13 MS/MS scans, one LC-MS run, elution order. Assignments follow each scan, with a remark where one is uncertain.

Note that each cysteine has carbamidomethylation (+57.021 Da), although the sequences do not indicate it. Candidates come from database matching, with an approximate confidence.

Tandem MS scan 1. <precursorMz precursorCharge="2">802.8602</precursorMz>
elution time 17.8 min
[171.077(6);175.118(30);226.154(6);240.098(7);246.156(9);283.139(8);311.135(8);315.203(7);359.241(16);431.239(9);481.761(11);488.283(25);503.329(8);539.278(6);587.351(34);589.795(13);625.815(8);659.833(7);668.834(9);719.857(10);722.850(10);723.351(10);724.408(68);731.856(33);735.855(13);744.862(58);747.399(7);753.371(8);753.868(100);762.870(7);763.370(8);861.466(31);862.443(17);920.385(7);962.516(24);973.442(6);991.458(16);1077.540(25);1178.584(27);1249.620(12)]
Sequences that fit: {"ST(+79.97)SATDTHHVELAR": "45%", "S(+79.97)TSATDTHHVELAR": "45%", "STS(+79.97)ATDTHHVELAR": "5%"}
The fragments leave the site open.
From protein: Branched-chain alpha-ketoacid dehydrogenase kinase (Bckdk, O55028)
Identified fragments for the leading candidate:
mz,ion
171.077,b2-H3PO4
175.118,y1
246.156,y2
359.241,y3
431.239,y7++
481.761,y8++
488.283,y4
539.278,y9++
587.351,y5
589.795,y10++
659.833,y12-H2O++
668.834,y12++
724.408,y6
753.868,parent-H3PO4++
861.466,y7
920.385,b9-H3PO4
962.516,y8
1077.540,y9
1178.584,y10
1249.620,y11

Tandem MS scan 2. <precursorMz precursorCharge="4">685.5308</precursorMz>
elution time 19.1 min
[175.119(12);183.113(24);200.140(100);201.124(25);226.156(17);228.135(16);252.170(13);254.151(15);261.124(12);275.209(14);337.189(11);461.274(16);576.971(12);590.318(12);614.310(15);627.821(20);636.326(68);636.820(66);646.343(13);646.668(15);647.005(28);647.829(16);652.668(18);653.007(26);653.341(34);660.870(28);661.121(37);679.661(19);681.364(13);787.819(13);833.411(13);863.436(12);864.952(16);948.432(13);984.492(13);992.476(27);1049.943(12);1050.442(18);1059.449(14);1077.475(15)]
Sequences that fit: {"NLAKPGVTS(+79.97)TSDS(+79.97)EDEDDQEGEKK": "15%", "NLAKPGVTS(+79.97)TS(+79.97)DSEDEDDQEGEKK": "10%", "NLAKPGVT(+79.97)STSDS(+79.97)EDEDDQEGEKK": "10%", "NLAKPGVTSTS(+79.97)DS(+79.97)EDEDDQEGEKK": "10%", "something else": "55%"}
The fragments leave the site open.
Identified fragments for the leading candidate:
mz,ion
200.140,a2
228.135,b2
254.151,b5-NH3++
275.209,y2
461.274,y4
590.318,y5
833.411,y7
948.432,y8
1077.475,y9

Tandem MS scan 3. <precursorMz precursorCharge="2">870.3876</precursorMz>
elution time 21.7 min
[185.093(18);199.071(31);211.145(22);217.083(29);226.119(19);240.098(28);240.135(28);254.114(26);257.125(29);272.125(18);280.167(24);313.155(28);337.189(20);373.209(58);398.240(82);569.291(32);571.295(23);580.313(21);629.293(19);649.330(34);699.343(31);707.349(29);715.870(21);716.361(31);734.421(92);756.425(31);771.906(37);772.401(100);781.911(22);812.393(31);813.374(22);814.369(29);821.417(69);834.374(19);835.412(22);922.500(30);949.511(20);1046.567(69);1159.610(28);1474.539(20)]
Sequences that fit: {"LPSSPAS(+79.97)PS(+79.97)PKGTPEK": "60%", "LPS(+79.97)SPASPS(+79.97)PKGTPEK": "20%", "something else": "20%"}
The fragments leave the site open.
Identified fragments for the leading candidate:
mz,ion
211.145,b2
280.167,b3-H2O
373.209,y3
629.293,y12-H3PO4++
756.425,y7
922.500,y9-H3PO4

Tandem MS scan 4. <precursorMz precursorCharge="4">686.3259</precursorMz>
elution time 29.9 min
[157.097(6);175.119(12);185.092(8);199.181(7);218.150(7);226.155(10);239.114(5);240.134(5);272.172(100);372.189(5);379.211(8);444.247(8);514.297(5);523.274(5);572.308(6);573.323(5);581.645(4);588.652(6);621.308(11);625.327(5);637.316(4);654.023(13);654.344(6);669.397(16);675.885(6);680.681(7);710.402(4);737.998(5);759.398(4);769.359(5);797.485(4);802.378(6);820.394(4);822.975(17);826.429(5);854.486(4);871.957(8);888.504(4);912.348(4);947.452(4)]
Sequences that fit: {"LQHTGPADDGATRS(+79.97)PSIDSIQKDPR": "30%", "LQHTGPADDGATRSPS(+79.97)IDSIQKDPR": "10%", "LQHTGPADDGATRSPSIDS(+79.97)IQKDPR": "10%", "LQHT(+79.97)GPADDGATRSPSIDSIQKDPR": "5%", "something else": "45%"}
The fragments leave the site open.
Identified fragments for the leading candidate:
mz,ion
175.119,y1
272.172,y2
372.189,int(QKD)
379.211,b3
802.378,b8-H2O
820.394,b8
826.429,y7-NH3

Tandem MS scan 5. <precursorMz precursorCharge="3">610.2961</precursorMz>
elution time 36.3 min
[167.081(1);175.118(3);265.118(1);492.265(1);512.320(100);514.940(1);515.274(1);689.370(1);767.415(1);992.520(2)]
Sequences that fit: {"STS(+79.97)PPSSLPQPHGSTLR": "30%", "STSPPSS(+79.97)LPQPHGSTLR": "10%", "STSPPS(+79.97)SLPQPHGSTLR": "5%", "S(+79.97)TSPPSSLPQPHGSTLR": "5%", "something else": "50%"}
The fragments leave the site open.
Identified fragments for the leading candidate:
mz,ion
175.118,y1
767.415,y7
992.520,y9

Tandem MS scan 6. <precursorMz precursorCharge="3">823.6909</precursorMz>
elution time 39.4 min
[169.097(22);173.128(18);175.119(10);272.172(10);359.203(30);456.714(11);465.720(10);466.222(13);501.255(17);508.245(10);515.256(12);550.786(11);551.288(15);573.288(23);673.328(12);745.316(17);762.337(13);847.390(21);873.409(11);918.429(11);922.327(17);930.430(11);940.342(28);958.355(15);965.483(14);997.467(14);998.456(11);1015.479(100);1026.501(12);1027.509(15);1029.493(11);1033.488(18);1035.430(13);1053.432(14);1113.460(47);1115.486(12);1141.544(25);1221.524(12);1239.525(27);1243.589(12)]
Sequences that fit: {"ETRTSS(+79.97)ESIVSVPASSTSGS(+79.97)PSR": "20%", "ETRTS(+79.97)SESIVSVPASSTSGS(+79.97)PSR": "20%", "ET(+79.97)RTSSESIVSVPASSTSGS(+79.97)PSR": "10%", "ETRT(+79.97)SSESIVSVPASSTSGS(+79.97)PSR": "10%", "something else": "40%"}
The fragments leave the site open.
Identified fragments for the leading candidate:
mz,ion
169.097,int(PA)
175.119,y1
359.203,y3
508.245,y11-H3PO4++
673.328,y7-H3PO4
847.390,y9-H3PO4
918.429,y10-H3PO4
940.342,b8-H2O
958.355,b8
1015.479,y11-H3PO4
1053.432,b9-H2O
1113.460,y11
1239.525,b11-H2O

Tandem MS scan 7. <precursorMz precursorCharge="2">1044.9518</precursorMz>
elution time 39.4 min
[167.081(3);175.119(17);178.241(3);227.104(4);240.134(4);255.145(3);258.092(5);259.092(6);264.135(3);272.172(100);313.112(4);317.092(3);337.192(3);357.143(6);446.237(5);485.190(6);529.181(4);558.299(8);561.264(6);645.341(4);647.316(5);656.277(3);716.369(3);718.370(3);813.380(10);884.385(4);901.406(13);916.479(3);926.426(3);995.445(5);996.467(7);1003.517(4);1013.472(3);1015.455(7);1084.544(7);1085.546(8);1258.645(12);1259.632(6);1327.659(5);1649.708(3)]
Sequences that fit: {"SCSIDTS(+79.97)PGTSSLASPASQR": "80%", "something else": "20%"}
Identified fragments:
mz,ion
175.119,y1
317.092,b3-H2O
558.299,y5
645.341,y6
716.369,y7
916.479,y9
1003.517,y10
1258.645,y13
1327.659,y14-H3PO4

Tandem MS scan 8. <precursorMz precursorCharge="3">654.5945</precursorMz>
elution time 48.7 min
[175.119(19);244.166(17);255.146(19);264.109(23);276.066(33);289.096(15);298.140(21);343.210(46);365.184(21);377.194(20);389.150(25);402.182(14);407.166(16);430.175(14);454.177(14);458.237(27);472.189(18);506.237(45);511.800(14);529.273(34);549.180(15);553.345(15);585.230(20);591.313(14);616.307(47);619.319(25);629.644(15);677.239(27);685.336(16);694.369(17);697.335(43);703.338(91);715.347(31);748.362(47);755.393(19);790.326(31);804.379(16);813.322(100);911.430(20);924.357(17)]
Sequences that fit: {"DCLCQLCAQPMSSS(+79.97)PK": "80%", "DCLCQLCAQPMS(+79.97)SSPK": "10%", "DCLCQLCAQPMSS(+79.97)SPK": "10%"}
The fragments leave the site open.
Identified fragments for the leading candidate:
mz,ion
244.166,y2
276.066,b2
389.150,b3
402.182,int(LCQ)
407.166,y7++
549.180,b4
585.230,y5
677.239,b5
715.347,y7-H3PO4
790.326,b6
813.322,y7
924.357,y8-NH3

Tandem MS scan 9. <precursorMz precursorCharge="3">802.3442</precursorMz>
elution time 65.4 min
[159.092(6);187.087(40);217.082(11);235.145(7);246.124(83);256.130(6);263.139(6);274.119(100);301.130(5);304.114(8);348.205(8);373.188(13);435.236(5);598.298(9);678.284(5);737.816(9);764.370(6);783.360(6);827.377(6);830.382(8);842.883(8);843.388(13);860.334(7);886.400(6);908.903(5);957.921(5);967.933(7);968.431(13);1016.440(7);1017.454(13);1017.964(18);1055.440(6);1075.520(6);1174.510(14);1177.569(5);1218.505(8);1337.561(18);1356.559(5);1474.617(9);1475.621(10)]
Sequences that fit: {"SWVYSPLHYSARPAS(+79.97)DGESDT": "55%", "SWVYSPLHYS(+79.97)ARPASDGESDT": "20%", "SWVYSPLHYSARPASDGES(+79.97)DT": "10%", "something else": "15%"}
The fragments leave the site open.
From protein: Phosphatidylinositol 4-phosphate 5-kinase type-1 gamma (Pip5k1c, O70161)
Identified fragments for the leading candidate:
mz,ion
159.092,imm(W)
217.082,y2-H2O
235.145,int(VY-CO)
246.124,a2
263.139,int(VY)
274.119,b2
301.130,int(HY)
304.114,y3-H2O
348.205,int(PLH)
373.188,b3
435.236,int(SPLH)
598.298,int(PLHYS)
678.284,y18+++
737.816,y14-H3PO4++
764.370,b13-NH3++
842.883,y16-H3PO4++
843.388,y16-H3PO4++ M+1
860.334,y9-H3PO4
886.400,y17-H3PO4++
967.933,y18-H3PO4++
968.431,y18-H3PO4++ M+1
1016.440,y10-H3PO4
1017.454,y19-H3PO4++
1017.964,y19-H3PO4++ M+1
1174.510,y12-H3PO4
1337.561,y13-H3PO4
1474.617,y14-H3PO4
1475.621,y14-H3PO4 M+1

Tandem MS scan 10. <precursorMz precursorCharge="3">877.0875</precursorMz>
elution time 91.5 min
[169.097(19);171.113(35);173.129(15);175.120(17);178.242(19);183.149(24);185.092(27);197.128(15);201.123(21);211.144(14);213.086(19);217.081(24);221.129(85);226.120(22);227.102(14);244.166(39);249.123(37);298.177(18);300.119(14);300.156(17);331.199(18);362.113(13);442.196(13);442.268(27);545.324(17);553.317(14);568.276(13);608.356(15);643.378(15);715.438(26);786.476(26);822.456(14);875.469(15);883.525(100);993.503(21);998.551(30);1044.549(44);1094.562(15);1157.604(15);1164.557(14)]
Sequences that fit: {"AVS(+79.97)EVS(+79.97)INRSLDSLDPAGLLTSPK": "25%", "AVS(+79.97)EVSINRSLDS(+79.97)LDPAGLLTSPK": "20%", "AVSEVS(+79.97)INRSLDS(+79.97)LDPAGLLTSPK": "15%", "AVS(+79.97)EVSINRS(+79.97)LDSLDPAGLLTSPK": "15%", "something else": "25%"}
The fragments leave the site open.
Identified fragments for the leading candidate:
mz,ion
171.113,b2
226.120,int(PAG)
244.166,y2
331.199,y3
442.268,y9++
545.324,y5
715.438,y7
786.476,y8
883.525,y9
998.551,y10

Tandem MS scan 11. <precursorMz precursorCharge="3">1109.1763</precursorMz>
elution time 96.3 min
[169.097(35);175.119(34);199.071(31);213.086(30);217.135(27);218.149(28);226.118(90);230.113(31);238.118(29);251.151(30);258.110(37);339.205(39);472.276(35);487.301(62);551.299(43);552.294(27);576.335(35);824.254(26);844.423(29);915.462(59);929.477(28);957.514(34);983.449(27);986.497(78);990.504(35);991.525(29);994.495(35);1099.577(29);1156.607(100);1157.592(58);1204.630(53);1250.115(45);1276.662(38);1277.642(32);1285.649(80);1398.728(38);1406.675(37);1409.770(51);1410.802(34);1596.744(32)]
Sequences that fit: {"ASQEPFS(+79.97)PAEDVMETDLLEGLAANQDRPSK": "85%", "AS(+79.97)QEPFSPAEDVMETDLLEGLAANQDRPSK": "5%"}
The fragments leave the site open.
Identified fragments for the leading candidate:
mz,ion
487.301,y4
844.423,y7
915.462,y8
986.497,y9
994.495,y18++
1099.577,y10
1156.607,y11
1250.115,y23++
1285.649,y12
1398.728,y13
1406.675,y26-H3PO4++

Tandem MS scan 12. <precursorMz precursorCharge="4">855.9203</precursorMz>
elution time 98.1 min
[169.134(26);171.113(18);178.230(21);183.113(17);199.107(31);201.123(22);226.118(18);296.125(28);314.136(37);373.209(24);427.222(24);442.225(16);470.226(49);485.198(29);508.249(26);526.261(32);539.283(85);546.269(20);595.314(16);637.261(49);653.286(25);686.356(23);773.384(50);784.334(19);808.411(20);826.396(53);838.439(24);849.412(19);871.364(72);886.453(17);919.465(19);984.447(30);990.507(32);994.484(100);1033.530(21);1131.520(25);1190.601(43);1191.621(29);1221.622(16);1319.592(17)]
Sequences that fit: {"ILDPNSGEPAPVLSSPTPTDLSTFLSFPS(+79.97)PEK": "90%"}
From protein: Ran GTPase-activating protein 1 (Rangap1, P46061)
Identified fragments:
mz,ion
171.113,int(PT-CO)
183.113,int(LS-H2O)
199.107,int(PT)
201.123,int(LS)
296.125,int(PTD-H2O)
314.136,int(PTD)
373.209,y3
427.222,int(PTDL)
442.225,y4-H3PO4
485.198,int(PNSGE)
539.283,y5-H3PO4
637.261,y5
686.356,y6-H3PO4
773.384,y7-H3PO4
784.334,y6
826.396,b8
871.364,y7
984.447,y8
994.484,b10
1033.530,y9-H3PO4
1131.520,y9
1190.601,b12
1221.622,y11-H3PO4
1319.592,y11

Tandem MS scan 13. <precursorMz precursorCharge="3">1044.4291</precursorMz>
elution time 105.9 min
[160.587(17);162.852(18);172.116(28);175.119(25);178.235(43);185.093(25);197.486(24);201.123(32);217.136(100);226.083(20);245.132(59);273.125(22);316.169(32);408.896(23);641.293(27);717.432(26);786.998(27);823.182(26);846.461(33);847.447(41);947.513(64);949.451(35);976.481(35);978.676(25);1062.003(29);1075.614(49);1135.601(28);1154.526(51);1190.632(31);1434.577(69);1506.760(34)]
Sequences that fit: {"MLAES(+79.97)DDS(+79.97)GDEESVSQTDKTELQSTLR": "55%", "MLAESDDS(+79.97)GDEES(+79.97)VSQTDKTELQSTLR": "10%", "MLAES(+79.97)DDSGDEES(+79.97)VSQTDKTELQSTLR": "10%", "something else": "25%"}
The fragments leave the site open.
Identified fragments for the leading candidate:
mz,ion
175.119,y1
217.136,a2
245.132,b2
316.169,b3
717.432,y6
846.461,y7
947.513,y8
1062.003,y19++
1075.614,y9
1190.632,y10
1506.760,y13

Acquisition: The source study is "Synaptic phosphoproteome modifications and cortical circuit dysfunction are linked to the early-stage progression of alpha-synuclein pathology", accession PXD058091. This sample is of Mus musculus origin. Sample details: strain: C57; material: sensorimotor cortex homogenate; treatment: monomeric alpha-synuclein (control); time: 3 months post-injection; extract: phosphopeptide enrichment (PolyMAC). The peptides come from proteins digested with trypsin. Peptides were fragmented with HCD and the spectra were recorded on Orbitrap Fusion Lumos.